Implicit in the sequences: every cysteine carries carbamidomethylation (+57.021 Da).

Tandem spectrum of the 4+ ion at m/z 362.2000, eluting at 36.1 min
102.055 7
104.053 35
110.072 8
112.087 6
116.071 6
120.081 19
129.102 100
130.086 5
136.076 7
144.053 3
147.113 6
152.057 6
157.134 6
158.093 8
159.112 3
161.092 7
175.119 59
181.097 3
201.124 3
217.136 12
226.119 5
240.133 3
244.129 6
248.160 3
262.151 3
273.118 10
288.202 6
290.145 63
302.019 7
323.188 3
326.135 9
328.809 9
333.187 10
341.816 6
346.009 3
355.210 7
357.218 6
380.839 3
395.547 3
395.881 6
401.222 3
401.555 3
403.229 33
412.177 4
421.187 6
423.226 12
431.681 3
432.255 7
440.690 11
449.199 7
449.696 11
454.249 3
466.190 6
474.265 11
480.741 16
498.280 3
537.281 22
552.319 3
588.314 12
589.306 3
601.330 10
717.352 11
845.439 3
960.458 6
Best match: MLKLDKENAIDR [tentative]; or MLKLDKENALDR [tentative]
Peaks accounted for (best match): y1 (175.119); y2 (290.145); y3 (403.229); y4 (474.265); y5 (588.314); y6 (717.352); y7 (845.439); y7++ (423.226); y8++ (480.741); y9++ (537.281); y10+++ (401.222); y1-NH3 (158.093); y2-NH3 (273.118); a2 (217.136); internal-DK (244.129); imm(E) (102.055); imm(M) (104.053); imm(R-NH3) (112.087); y10+++ isotope (401.555)

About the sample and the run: The sample under study is from Homo sapiens. The experiment used HCD for fragmentation.